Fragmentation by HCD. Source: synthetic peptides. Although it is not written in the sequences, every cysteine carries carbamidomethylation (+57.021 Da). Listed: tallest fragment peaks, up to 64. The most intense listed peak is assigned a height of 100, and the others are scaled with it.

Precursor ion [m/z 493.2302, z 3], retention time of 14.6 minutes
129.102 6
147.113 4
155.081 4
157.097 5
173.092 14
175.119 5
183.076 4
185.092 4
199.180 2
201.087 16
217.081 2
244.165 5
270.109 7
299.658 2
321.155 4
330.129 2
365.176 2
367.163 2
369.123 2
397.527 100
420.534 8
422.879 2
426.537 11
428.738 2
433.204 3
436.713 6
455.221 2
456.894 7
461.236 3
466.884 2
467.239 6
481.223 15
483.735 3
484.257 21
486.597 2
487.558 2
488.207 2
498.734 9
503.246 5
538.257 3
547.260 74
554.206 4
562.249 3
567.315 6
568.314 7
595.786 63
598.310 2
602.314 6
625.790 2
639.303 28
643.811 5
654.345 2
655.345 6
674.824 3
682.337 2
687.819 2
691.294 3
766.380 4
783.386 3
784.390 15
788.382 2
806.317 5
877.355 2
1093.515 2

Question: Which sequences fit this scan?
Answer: EASPPSNKLCCSK (confidence 99%)

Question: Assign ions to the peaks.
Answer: y1 at 147.113 | y4 at 554.206 | y7(2+) at 455.221 | y8(2+) at 498.734 | y9 at 1093.515 | y9(2+) at 547.260 | y10(2+) at 595.786 | y10(3+) at 397.527 | y11(2+) at 639.303 | y11(3+) at 426.537 | y12(2+) at 674.824 | b2 at 201.087 | y1-H2O at 129.102 | y9-H2O(2+) at 538.257 | b2-H2O at 183.076 | b3-H2O at 270.109 | b4-H2O at 367.163 | a2 at 173.092 | precursor-NH3(3+) at 487.558 | internal SP-CO at 157.097 | internal SP at 185.092
Probably mixed in: KSGTEVADEEEER (3+, m/z 493.56): y1 at 175.119 | y3 at 433.204 | b5 at 503.246 | y4 at 562.249 | b6 at 602.314 | y5 at 691.294 | b8 at 788.382 | y6 at 806.317 | y7 at 877.355